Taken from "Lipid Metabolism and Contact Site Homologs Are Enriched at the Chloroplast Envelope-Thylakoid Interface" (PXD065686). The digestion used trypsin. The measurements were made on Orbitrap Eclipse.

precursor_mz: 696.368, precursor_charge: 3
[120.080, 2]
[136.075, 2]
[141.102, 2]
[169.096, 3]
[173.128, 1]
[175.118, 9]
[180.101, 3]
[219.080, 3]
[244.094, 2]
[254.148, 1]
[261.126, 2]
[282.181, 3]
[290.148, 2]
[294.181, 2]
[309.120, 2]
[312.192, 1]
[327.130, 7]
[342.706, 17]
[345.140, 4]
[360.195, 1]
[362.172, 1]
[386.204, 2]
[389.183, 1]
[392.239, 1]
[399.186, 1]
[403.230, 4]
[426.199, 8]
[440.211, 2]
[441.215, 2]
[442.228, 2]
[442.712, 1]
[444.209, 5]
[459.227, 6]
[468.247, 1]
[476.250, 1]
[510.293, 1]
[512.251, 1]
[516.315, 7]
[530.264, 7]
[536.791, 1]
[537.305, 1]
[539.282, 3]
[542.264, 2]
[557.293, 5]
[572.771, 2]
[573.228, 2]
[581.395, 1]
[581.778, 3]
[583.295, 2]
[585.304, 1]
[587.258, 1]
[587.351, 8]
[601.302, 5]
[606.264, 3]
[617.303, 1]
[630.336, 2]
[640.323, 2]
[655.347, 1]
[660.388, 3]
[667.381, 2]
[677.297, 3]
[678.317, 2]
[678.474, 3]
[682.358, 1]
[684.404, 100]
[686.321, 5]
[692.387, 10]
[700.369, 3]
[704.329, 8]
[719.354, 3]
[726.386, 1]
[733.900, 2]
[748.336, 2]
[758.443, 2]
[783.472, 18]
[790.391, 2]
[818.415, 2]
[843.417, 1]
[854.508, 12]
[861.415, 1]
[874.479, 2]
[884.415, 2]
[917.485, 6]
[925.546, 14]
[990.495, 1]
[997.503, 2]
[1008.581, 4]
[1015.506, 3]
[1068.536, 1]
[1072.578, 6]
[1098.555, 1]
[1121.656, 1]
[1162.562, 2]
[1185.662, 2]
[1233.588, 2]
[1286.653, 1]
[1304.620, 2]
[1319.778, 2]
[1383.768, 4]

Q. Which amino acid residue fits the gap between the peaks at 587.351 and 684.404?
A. The spacing comes out at 97.053. That corresponds to proline (P), residue mass 97.053.

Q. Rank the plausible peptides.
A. GDATVLM(ox)PTLM(ox)AAVPAILDR
Match confidence: 0.99

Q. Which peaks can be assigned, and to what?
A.
- 141.102: internal PA-CO
- 169.096: internal PA
- 175.118: y1
- 219.080: internal M(ox)A
- 244.094: b3
- 261.126: internal LM(ox)
- 282.181: internal PAI
- 290.148: y2
- 294.181: y5^2
- 312.192: internal PTL
- 327.130: b4-H2O
- 342.706: y6^2
- 345.140: b4
- 360.195: internal VLM(ox)
- 362.172: internal TLM(ox)
- 386.204: y3-NH3
- 389.183: internal M(ox)AAV
- 392.239: y7^2
- 403.230: y3
- 426.199: b5-H2O
- 444.209: b5
- 459.227: internal LM(ox)PT
- 510.293: internal PAILD
- 516.315: y4
- 530.264: internal PTLM(ox)A
- 536.791: y10^2
- 539.282: b6-H2O
- 557.293: b6
- 587.351: y5
- 601.302: internal PTLM(ox)AA
- 660.388: y13-CH4SO^2
- 667.381: y6-NH3
- 684.404: y6
- 686.321: b7-H2O
- 692.387: y13^2
- 704.329: b7
- 783.472: y7
- 854.508: y8
- 884.415: b9-H2O
- 925.546: y9
- 997.503: b10-H2O
- 1008.581: y10-CH4SO
- 1015.506: b10
- 1072.578: y10
- 1098.555: b11-CH4SO
- 1185.662: y11
- 1233.588: b12
- 1304.620: b13
- 1383.768: y13

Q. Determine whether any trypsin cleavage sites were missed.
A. Missed sites: 0.

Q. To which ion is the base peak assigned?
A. m/z 684.404: y6, the last 6 residues (PAILDR), charge 1+.

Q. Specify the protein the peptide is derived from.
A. Long chain acyl-CoA synthetase 9 (KIW84_061175, A0A9D5A3T3, Pisum sativum), residues 338 to 357.

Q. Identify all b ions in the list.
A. b3, b4, b5, b6, b7, b10, b12 and b13.